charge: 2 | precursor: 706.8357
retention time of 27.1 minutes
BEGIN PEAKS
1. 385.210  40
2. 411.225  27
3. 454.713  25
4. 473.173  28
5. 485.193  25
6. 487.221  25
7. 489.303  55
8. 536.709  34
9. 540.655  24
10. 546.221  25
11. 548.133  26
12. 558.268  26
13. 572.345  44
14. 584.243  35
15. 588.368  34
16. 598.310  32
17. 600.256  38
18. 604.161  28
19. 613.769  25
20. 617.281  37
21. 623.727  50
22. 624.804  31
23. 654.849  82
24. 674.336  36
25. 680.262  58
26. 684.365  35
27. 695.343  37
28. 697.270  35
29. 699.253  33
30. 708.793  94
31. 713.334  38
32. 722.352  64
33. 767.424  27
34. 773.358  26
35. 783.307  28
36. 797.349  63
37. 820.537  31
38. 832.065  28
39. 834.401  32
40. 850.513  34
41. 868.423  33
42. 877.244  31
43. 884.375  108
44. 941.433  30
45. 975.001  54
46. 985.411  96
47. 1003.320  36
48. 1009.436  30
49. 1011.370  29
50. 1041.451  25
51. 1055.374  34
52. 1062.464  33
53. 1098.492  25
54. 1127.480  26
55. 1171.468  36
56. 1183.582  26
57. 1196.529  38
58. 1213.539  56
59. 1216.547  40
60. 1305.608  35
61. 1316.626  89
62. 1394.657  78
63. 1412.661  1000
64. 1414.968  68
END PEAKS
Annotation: {"411.225": "b4-NH3", "598.310": "b6-H2O", "713.334": "b7-H2O", "797.349": "y7", "884.375": "y8", "985.411": "y9", "1098.492": "y10", "1196.529": "y11-NH3", "1213.539": "y11", "1412.661": "prec"}
Assignment: AKDITSDTSGDFR - 0.80

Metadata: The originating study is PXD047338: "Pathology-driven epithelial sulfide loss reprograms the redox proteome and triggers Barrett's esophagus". The sample under study is from Homo sapiens. Sample conditions: material: esophageal biopsy. Protein digestion was performed with trypsin. Recorded on timsTOF Pro 2.